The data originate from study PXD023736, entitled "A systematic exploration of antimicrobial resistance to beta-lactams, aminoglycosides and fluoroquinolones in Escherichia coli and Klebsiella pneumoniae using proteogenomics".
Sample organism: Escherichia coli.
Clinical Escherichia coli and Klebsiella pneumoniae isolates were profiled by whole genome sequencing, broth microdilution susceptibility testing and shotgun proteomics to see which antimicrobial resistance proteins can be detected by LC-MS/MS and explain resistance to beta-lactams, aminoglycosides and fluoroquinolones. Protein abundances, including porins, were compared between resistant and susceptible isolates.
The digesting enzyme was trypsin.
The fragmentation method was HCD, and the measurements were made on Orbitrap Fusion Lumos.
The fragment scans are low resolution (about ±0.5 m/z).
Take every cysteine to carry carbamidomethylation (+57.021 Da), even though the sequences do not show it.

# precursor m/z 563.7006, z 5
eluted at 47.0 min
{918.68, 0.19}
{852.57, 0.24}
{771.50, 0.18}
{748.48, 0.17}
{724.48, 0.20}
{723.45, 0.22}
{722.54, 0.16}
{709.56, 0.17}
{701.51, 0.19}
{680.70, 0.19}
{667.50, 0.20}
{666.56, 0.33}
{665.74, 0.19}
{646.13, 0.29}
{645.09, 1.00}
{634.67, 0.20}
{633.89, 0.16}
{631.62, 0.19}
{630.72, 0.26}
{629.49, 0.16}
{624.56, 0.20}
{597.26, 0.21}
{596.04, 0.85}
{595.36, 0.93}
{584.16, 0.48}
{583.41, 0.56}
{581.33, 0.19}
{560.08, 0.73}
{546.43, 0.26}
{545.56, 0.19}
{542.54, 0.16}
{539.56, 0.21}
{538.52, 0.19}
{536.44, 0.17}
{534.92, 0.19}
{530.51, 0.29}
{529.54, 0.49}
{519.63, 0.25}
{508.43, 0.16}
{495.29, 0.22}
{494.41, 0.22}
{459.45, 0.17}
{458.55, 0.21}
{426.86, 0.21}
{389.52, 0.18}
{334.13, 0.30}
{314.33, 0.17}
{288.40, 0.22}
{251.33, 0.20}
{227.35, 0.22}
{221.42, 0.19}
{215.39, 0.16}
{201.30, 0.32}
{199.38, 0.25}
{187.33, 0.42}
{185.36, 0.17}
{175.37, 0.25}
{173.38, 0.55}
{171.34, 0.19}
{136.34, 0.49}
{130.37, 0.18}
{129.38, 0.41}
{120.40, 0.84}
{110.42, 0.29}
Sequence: MAHQHDRLEAVIFTPTDWHLLRK
Confidence: very high
Modified residues: none
Formula: C127H196N38O33S
Monoisotopic mass: 2813.4548 Da
Bonds covered: 8 of 22
Protein's organism: Escherichia coli
Precursor neutral mass: 2813.467 Da
Stretches of unproven order: M1-E9, F13-P15, T16-D17, L20-K23
Fragment annotation:
- 529.54: y4
- 666.56: y5 +H
- 334.13: y5(2+)
- 852.57: y6 +W
- 426.86: y6(2+)
- 534.92: y8(2+) +TD
- 560.08: b9(2+)
- 595.36: b10(2+) +A
- 645.09: b11(2+) +V
- 701.51: b12(2+) +I
- 583.41: b15(3+) or y9(2+)
- 120.40: immonium F